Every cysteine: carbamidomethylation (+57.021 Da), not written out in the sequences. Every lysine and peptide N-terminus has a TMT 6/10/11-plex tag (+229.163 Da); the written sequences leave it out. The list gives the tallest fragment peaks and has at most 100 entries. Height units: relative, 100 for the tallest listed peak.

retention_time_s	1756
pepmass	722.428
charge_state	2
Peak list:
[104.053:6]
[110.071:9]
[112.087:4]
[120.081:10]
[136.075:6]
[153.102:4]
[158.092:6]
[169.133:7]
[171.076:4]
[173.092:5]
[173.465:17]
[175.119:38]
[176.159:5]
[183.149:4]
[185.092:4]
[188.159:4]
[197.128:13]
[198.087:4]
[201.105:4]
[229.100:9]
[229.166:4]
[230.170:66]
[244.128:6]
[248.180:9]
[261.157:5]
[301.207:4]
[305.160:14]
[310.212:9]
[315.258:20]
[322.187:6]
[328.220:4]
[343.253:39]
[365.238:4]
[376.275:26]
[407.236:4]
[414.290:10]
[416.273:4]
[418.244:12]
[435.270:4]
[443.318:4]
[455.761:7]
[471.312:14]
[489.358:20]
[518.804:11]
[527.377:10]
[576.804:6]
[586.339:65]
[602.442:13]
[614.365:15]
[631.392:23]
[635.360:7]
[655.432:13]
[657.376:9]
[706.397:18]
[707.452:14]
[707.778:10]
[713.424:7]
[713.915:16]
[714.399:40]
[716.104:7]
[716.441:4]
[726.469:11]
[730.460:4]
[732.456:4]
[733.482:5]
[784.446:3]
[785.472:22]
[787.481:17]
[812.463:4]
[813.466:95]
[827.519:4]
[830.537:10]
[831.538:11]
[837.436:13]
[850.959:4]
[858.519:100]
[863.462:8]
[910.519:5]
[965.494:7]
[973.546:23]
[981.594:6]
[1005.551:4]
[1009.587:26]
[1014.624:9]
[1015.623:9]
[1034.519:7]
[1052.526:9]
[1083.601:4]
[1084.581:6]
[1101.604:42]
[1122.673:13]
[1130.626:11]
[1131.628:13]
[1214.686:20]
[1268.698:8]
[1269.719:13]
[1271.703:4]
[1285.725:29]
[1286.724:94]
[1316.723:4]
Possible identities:
1. LQDAGVPVLFR (secure, 99%)
Formula: C64[13C]4H111N16[15N]O17; Matched intensity: 57%; Backbone bonds with an ion: 10 of 10; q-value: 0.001; Protein's organism: Chaetomium thermophilum; Order not fixed by the main ion series: none
Fragment matches: imm. R-NH3 112.087, imm. F 120.081, y1-NH3+ 158.092, int(VP-CO) 169.133, y1+ 175.119, int(VP) 197.128, cleaved tag 230.170, y2-NH3+ 305.160, int(PVL) 310.212, a1+ 315.258, y2+ 322.187, b1+ 343.253, y3-NH3+ 418.244, y3+ 435.270, a2+ 443.318, b2+ 471.312, b3+ 586.339, y5-NH3+ 614.365, y5+ 631.392, b4+ 657.376, p-H2O++ 713.424, p-NH3++ 713.915, b5+ 714.399, y6+ 730.460, a6+ 785.472, y7+ 787.481, b6+ 813.466, y8+ 858.519, b7+ 910.519, y9+ 973.546, a8+ 981.594, b8+ 1009.587, y10-H2O+ 1083.601, y10-NH3+ 1084.581, y10+ 1101.604, b9+ 1122.673

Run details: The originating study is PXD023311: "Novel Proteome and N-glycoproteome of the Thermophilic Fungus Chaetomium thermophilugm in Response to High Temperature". Organism: Thermochaetoides thermophila. Conditions of this sample: strain: CGMCC 3.17990; material: mycelium; medium: CCM medium; time: 3 days growth; temperature: 30, 50 and 55 °C mixed in one TMT set; fraction: 2. The protease here was trypsin. Fragmentation: HCD; instrument: Q Exactive Plus.